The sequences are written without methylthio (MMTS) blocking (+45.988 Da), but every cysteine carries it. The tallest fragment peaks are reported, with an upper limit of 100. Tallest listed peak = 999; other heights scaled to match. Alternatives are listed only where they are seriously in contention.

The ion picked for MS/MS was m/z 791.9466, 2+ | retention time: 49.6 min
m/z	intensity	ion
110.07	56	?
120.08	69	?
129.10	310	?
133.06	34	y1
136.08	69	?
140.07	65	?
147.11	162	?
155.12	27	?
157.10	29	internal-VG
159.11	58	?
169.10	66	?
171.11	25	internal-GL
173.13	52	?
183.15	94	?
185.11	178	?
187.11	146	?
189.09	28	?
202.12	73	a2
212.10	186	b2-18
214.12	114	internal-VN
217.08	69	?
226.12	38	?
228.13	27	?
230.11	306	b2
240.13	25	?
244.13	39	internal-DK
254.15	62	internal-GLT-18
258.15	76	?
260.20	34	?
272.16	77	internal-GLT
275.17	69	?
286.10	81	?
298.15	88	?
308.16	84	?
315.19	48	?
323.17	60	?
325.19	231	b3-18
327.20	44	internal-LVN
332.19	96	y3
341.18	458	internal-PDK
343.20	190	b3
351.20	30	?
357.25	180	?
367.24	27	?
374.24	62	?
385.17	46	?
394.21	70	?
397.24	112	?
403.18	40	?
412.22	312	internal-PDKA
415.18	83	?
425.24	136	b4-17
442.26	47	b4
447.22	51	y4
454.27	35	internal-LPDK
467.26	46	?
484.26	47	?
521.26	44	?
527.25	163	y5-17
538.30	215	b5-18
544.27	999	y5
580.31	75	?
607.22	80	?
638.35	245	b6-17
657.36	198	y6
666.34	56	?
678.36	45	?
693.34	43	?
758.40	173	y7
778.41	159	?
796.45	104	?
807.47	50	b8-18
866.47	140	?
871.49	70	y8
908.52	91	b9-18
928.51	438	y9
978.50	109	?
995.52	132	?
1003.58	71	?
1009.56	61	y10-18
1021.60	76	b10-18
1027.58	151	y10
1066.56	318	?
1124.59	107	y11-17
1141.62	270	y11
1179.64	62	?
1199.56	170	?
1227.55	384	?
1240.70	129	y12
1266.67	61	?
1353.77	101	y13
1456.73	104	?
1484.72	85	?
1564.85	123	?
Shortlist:
1) QTLVNVGLTLPDKAN - 99%
Chemical formula: C69H119N19O23 | Error: +3.8 ppm | Share of listed intensity explained: 54% | Source protein: Ig mu chain C region (EOD39_18403, A0A444V141) | Measured neutral mass: 1581.879 Da | Peptide ends: one end was not made by the enzyme | Order taken from the database: Q1-T2, K13-A14

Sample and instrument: Sample organism: Acipenser baerii. Conditions of this sample: material: seminal plasma; treatment: LH-RH injection. Proteins were cut into peptides with trypsin. Instrument = Orbitrap Exploris 480.